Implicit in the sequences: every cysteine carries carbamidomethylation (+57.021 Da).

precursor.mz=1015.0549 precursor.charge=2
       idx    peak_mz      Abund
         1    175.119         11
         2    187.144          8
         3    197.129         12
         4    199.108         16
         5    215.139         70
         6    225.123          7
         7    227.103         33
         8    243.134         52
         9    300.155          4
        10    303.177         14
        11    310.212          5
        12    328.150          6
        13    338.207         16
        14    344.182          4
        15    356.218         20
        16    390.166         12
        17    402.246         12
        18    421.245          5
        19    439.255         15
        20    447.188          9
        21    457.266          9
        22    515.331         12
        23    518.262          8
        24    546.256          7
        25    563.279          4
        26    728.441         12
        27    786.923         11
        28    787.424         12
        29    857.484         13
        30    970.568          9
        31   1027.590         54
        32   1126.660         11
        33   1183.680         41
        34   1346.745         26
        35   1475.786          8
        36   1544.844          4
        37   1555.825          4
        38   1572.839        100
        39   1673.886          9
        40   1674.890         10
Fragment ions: {"175.119": "y_1", "199.108": "int TP", "215.139": "a_2", "225.123": "b_2-H2O", "227.103": "int PE", "243.134": "b_2", "300.155": "int GLE", "303.177": "y_2", "328.150": "int TPE", "338.207": "b_3-H2O", "356.218": "b_3", "390.166": "int PEY", "402.246": "y_3", "439.255": "b_4-H2O", "447.188": "int PEYG", "457.266": "b_4", "515.331": "y_4", "546.256": "int PEYGV", "728.441": "y_6", "786.923": "y_14 2+", "787.424": "y_14 2+ M+1", "857.484": "y_7", "970.568": "y_8", "1027.590": "y_9", "1126.660": "y_10", "1183.680": "y_11", "1346.745": "y_12", "1475.786": "y_13", "1555.825": "y_14-NH3", "1572.839": "y_14", "1673.886": "y_15", "1674.890": "y_15 M+1"}
Suggested sequence: EILTPEYGVGLENVLVQR
Reliability: high
Modifications: none | Theoretical neutral mass: 2028.0892 Da | Matched intensity: 93% | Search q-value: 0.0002 | Order not shown by the fragments: E1-I2, N13-V14

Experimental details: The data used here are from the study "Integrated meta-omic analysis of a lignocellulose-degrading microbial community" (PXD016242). Conditions of this sample: organism: SEM1b microbial consortium (Ruminiclostridium thermocellum, Coprothermobacter proteolyticus, Methanothermobacter thermautotrophicus and others); material: cells from culture; medium: spruce cellulose medium; time: 23 h. Protease: trypsin. Peptides were fragmented with HCD and the spectra were recorded on Q Exactive.